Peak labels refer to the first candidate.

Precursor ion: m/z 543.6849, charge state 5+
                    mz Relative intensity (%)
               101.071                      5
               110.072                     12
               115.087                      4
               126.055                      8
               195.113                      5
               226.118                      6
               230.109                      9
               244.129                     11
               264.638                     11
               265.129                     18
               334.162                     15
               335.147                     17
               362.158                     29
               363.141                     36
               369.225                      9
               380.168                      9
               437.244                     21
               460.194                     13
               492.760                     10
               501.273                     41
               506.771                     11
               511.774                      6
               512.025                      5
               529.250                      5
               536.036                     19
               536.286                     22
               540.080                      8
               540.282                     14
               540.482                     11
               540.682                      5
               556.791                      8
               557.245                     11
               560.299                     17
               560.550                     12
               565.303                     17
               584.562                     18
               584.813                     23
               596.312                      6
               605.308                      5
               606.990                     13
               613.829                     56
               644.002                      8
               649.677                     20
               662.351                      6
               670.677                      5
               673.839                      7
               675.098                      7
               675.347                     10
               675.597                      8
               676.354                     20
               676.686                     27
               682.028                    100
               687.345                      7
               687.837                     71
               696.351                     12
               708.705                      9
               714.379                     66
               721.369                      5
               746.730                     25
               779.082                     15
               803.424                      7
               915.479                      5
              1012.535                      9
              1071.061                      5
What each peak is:
* 369.225 = y3+ +PPR
* 437.244 = y8++
* 501.273 = y9++ +Q
* 565.303 = y10++ +Q
* 613.829 = y11++ +P
* 662.351 = y12++ +P
* 803.424 = y15++ +PQG
* 606.990 = y17+++ +GR
* 649.677 = y18+++ +Q
* 682.028 = y19+++ +P
* 1071.061 = y20++ +P
* 714.379 = y20+++
* 746.730 = y21+++ +P
* 779.082 = y22+++ +P
* 380.168 = b4+
* 696.351 = b14++
* 492.760 = y9-NH3++
* 556.791 = y10-NH3++
* 362.158 = b4-H2O+
* 363.141 = b4-NH3+
* 460.194 = b5-NH3+
* 230.109 = b5-H2O++
* 557.245 = b6-NH3+
* 687.345 = b14-H2O++
* 687.837 = b14-NH3++
* 101.071 = a1+
* 540.080 = precursor-H2O^5
* 540.282 = precursor-NH3^5
* 195.113 = internal-PP
* 226.118 = internal-PQ
* 605.308 = internal-PQGPPQ
* 110.072 = immonium H
* 540.482 = precursor-NH3^5 isotope
* 540.682 = precursor-NH3^5 2nd isotope
Putative peptide: QGGHPPPPQGRPQGPPQQGGHPRPPR (prob. 99%)
Elemental formula: C117H180N44O32 | Intensity explained: 66% | Backbone bonds with an ion: 13 of 25 | From protein: Salivary acidic proline-rich phosphoprotein 1/2 (PRH1, P02810) | Species: Homo sapiens | Residues whose order the peaks leave open: Q1-H4, G10-R11, P12-G14, G19-R23, P24-R26

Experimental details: Sample: Homo sapiens. The sample: material: stimulated saliva; extract: LysC and trypsin digest; method: nano-LC C18 reversed phase, Q Exactive HF, top12 DDA HCD. Fragmentation used: HCD.